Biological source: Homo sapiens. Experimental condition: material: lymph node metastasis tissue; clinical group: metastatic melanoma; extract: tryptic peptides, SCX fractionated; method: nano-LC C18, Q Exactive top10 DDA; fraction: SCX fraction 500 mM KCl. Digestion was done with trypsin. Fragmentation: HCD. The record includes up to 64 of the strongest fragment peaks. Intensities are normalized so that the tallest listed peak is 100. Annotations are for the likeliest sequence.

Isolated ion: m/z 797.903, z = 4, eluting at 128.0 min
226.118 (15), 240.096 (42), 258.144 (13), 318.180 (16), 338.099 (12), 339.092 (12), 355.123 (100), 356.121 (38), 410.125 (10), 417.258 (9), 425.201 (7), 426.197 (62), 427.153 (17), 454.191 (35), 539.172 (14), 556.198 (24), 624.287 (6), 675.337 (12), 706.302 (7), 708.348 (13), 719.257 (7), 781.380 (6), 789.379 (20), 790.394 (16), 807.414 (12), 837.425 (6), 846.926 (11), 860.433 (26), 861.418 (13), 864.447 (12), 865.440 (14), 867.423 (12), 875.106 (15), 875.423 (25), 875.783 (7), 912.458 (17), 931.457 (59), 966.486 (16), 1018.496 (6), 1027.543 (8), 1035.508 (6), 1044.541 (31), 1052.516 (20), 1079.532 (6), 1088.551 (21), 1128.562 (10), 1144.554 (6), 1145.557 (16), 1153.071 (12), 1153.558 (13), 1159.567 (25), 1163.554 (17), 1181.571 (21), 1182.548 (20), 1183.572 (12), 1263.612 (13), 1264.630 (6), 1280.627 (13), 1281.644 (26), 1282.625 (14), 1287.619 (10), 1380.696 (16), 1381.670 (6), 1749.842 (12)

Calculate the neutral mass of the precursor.
Neutral mass = 4 × (m/z − 1.00728) = 3187.583 Da.

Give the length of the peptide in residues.
Length: 28 residues.

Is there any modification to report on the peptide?
Reportable modification: yes; cyclisation to pyroglutamate on the N-terminus.

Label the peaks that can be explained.
b2 = 240.10, int(EK) = 258.14, int(LGF) = 318.18, b3-NH3 = 338.10, b3 = 355.12, y3 = 417.26, a4 = 426.20, b4 = 454.19, b6 = 624.29, y5 = 675.34, y6 = 789.38, y14++ = 846.93, y7 = 860.43, b8-NH3 = 867.42, y15++ = 875.42, y24+++ = 912.46, y8 = 931.46, y9 = 1044.54, y19-H2O++ = 1079.53, y19++ = 1088.55, y20-NH3++ = 1144.55, y20++ = 1153.07, y10 = 1159.57, y15 = 1749.84

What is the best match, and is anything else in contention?
[-17.0265]-QQDVLGFLEANKIGFEEKDIAANEENRK - very high

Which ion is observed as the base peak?
At m/z 355.123: b3, corresponding to the first 3 residues (QQD), charge 1+.

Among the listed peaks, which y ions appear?
y3, y5, y6, y7, y8, y9, y10, y14, y15, y19, y20 and y24.